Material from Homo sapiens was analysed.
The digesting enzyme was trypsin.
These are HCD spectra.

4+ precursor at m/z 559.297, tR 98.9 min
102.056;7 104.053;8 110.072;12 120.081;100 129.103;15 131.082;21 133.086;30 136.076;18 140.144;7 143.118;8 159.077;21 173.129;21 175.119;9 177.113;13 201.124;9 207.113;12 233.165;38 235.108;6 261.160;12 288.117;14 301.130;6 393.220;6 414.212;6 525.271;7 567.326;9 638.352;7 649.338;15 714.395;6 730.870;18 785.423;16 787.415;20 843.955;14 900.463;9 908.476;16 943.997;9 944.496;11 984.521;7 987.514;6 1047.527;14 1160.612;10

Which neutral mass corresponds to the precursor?
2233.159 Da. Working: subtract the proton mass 1.00728 from the m/z, then multiply by 4.

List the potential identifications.
IFSAEIIYHLFDAFTKYR
Reliability: 99%

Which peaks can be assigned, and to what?
* 102.06 = imm. E
* 110.07 = imm. H
* 120.08 = imm. F
* 131.08 = int(SA-CO)
* 136.08 = imm. Y
* 159.08 = int(SA)
* 175.12 = y(1)
* 207.11 = int(FS-CO)
* 233.17 = a(2)
* 235.11 = int(FS)
* 261.16 = b(2)
* 288.12 = int(SAE)
* 301.13 = int(YH)
* 393.22 = y(6) 2+
* 414.21 = int(IYH)
* 567.33 = y(4)
* 649.34 = y(10) 2+
* 714.40 = y(5)
* 730.87 = y(11) 2+
* 787.42 = y(12) 2+
* 843.96 = y(13) 2+
* 900.46 = y(7)
* 908.48 = y(14) 2+
* 944.00 = y(15) 2+
* 944.50 = y(15) 2+ M+1
* 987.51 = y(16) 2+
* 1047.53 = y(8)
* 1160.61 = y(9)